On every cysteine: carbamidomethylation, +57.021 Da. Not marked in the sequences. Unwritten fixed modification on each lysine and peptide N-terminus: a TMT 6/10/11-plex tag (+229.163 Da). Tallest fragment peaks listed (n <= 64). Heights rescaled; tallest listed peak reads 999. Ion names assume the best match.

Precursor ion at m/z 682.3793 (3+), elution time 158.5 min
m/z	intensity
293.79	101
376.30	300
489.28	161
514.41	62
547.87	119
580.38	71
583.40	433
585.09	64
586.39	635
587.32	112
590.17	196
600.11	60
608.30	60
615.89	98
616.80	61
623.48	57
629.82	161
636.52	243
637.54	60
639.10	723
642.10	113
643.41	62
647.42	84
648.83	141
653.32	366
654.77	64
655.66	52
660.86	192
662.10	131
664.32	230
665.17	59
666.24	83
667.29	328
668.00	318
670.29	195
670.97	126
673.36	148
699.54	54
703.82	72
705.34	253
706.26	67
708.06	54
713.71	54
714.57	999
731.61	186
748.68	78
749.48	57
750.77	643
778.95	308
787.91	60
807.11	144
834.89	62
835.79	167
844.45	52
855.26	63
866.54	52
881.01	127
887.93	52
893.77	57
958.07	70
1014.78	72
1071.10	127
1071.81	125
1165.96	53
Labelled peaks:
376.30,y1
489.28,y2
547.87,b7²⁺
583.40,b8²⁺
636.52,y3
637.54,y3 isotope
648.83,b9²⁺
705.34,b10²⁺
731.61,y4-H2O
778.95,b11²⁺
835.79,b12²⁺
Candidate sequences:
- ENTYPFLAMIM[+15.9949]LK: fairly confident
Monoisotopic mass: 2044.1143 Da | Precursor mass error: +0.9 ppm | Share of listed intensity explained: 22% | Backbone bonds with an ion: 6 of 12 | Species: Homo sapiens

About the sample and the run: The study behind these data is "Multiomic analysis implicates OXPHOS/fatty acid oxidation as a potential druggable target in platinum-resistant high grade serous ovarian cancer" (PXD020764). The sample was sourced from Homo sapiens. Recorded for this sample: material: cells; health: high grade serous ovarian cancer; extract: acetyl-lysine peptide enrichment (acetylome); multiplexed conditions: cell line pairs (platinum-sensitive and resistant), carboplatin 8 h, 24 h or vehicle, plus bridge channel. Digested with trypsin. Acquisition details: instrument Orbitrap Fusion, fragmentation CID. The fragment scans are low resolution (about ±0.5 m/z).